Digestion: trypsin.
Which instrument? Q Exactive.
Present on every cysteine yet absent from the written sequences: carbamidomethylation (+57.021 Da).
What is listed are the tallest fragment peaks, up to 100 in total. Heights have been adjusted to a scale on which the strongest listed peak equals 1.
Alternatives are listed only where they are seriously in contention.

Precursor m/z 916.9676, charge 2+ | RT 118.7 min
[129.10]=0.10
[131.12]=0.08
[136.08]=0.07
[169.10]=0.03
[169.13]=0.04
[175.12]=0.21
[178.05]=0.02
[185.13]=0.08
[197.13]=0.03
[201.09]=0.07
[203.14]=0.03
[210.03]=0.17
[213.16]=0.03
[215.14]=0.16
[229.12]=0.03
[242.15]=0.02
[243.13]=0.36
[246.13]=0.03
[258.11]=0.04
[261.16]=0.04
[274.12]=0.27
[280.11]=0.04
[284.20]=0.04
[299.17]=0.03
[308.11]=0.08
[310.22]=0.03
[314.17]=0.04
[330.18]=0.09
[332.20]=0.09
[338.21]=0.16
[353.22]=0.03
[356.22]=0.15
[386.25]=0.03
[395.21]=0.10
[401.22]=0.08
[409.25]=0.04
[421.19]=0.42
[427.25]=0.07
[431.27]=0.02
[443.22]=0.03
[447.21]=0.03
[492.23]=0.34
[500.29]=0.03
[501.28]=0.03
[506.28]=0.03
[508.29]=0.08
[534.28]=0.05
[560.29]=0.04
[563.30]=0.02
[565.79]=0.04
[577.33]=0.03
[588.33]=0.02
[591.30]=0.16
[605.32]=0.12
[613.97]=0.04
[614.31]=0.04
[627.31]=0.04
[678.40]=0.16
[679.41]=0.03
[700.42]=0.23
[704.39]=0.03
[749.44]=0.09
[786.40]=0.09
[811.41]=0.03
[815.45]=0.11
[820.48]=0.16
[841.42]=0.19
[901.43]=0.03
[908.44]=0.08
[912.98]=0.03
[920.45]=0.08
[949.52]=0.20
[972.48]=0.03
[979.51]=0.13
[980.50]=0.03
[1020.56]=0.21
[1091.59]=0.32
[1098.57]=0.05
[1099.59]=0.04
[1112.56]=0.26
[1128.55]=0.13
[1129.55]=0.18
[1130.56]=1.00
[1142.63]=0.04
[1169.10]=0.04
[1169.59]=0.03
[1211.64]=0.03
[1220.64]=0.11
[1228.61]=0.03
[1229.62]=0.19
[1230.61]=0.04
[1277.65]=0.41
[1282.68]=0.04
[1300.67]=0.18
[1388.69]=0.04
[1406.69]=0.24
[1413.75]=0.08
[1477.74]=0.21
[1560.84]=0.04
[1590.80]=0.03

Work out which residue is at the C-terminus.
It is arginine (R).

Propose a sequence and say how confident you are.
ELLAEGEAAEAAGLLGYR, probability 90%

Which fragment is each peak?
136.08 imm(Y), 175.12 y1, 215.14 a2, 242.15 int AGL, 243.13 b2, 258.11 int AEG, 284.20 int GLL, 314.17 int LAE, 338.21 b3-H2O, 356.22 b3, 395.21 y3, 409.25 b4-H2O, 427.25 b4, 508.29 y4, 678.40 y6, 749.44 y7, 820.48 y8, 949.52 y9, 1020.56 y10, 1091.59 y11, 1220.64 y12, 1277.65 y13, 1388.69 y14-H2O, 1406.69 y14, 1477.74 y15

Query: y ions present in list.
y1, y3, y4, y6, y7, y8, y9, y10, y11, y12, y13, y14 and y15.

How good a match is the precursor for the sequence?
Theory gives m/z 916.9731; the error is then -6.0 ppm.

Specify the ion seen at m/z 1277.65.
m/z 1277.65 = y13; the last 13 residues (GEAAEAAGLLGYR), charge 1+.

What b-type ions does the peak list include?
b2, b3 and b4.